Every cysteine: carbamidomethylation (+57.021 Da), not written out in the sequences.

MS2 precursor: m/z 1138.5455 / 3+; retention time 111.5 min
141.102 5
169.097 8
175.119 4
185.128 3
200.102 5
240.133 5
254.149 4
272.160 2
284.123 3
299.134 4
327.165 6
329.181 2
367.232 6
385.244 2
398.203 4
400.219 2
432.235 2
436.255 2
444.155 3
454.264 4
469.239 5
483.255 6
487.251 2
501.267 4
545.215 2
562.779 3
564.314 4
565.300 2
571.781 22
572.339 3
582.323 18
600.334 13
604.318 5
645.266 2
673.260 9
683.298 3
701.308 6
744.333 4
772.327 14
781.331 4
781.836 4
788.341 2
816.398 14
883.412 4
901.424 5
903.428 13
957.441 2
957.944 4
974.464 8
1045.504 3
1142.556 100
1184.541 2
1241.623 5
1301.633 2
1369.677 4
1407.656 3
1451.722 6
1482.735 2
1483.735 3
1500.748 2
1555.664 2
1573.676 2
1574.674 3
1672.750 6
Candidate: ALSQTVPSSGTN[Deamidated]GVSLPADCTGAVPAASPDTAAWR
Probability correct: 90%
Alternative assignments: -
Modifications: deamidation on N12
Formula: C144H229N41O53S
Calculated monoisotopic mass: 3412.6205 Da
Precursor error: -1.7 ppm
Share of listed intensity explained: 71%
Source protein: Ran-binding protein 3 (RANBP3, Q9H6Z4)
Labelled peaks:
m/z 1142.556: y11
m/z 571.781: y11++
m/z 582.323: b6-H2O
m/z 816.398: y7
m/z 903.428: y8
m/z 600.334: b6
m/z 169.097: internal PA
m/z 974.464: y9
m/z 483.255: b5-H2O
m/z 327.165: internal PAAS
m/z 604.318: y5
m/z 1241.623: y12
m/z 141.102: internal PA-CO
m/z 240.133: internal PAA
m/z 254.149: b3-H2O
m/z 175.119: y1
m/z 957.944: y19++ isotope
m/z 501.267: b5
m/z 1369.677: y14
m/z 1045.504: y10
m/z 572.339: a6
m/z 284.123: internal PAD
m/z 1407.656: y29++
m/z 562.779: y11-H2O++
m/z 185.128: b2
m/z 1483.735: b16-NH3
m/z 444.155: internal PADC
m/z 1500.748: b16
m/z 329.181: internal LSQ
m/z 1184.541: b13-NH3
m/z 1482.735: b16-H2O
m/z 432.235: y3
m/z 272.160: b3
m/z 957.441: y19++
m/z 545.215: internal PSSGTN[Deamidated]
m/z 400.219: b4

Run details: Sample organism: Homo sapiens. Recorded for this sample: method: strong cation exchange fractionation; extract: strong cation exchange peptide fraction; fraction: SCX fraction 3. Digestion enzyme: trypsin. Which fragmentation method? HCD.